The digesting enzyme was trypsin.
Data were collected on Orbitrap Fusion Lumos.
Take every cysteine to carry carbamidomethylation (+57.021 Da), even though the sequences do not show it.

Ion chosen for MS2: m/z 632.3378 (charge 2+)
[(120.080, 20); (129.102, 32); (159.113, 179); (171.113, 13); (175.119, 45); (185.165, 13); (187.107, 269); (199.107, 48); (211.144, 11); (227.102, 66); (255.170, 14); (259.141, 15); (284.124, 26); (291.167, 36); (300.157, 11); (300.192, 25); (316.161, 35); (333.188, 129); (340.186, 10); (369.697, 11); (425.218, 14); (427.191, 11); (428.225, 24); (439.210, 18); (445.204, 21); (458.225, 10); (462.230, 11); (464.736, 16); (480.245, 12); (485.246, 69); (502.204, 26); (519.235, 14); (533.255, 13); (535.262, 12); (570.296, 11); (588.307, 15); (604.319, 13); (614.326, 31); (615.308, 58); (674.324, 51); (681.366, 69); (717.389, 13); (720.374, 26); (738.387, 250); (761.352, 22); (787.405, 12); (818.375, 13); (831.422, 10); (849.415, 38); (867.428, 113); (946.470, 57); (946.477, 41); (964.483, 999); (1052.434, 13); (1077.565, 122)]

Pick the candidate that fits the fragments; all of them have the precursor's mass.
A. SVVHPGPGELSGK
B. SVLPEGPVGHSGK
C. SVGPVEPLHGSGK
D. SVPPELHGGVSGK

B: SVLPEGPVGHSGK. In terms of matched b and y ions, the counts are 3 for A, 11 for B, 4 for C and 3 for D.

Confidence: 99%
Matched peaks: y1-H2O+ at 129.10, a2+ at 159.11, b2+ at 187.11, internal PE-CO at 199.11, internal LP at 211.14, internal PE at 227.10, internal PEG at 284.12, y3+ at 291.17, b3+ at 300.19, internal LPE at 340.19, y8++ at 369.70, y9-H2O++ at 425.22, y4+ at 428.23, internal PEGPV at 480.25, y5+ at 485.25, internal PVGHSG at 535.26, y7+ at 681.37, y8-H2O+ at 720.37, y8+ at 738.39, y9-H2O+ at 849.42, y9+ at 867.43, y10-H2O+ at 946.48, y10+ at 964.48, y11+ at 1077.57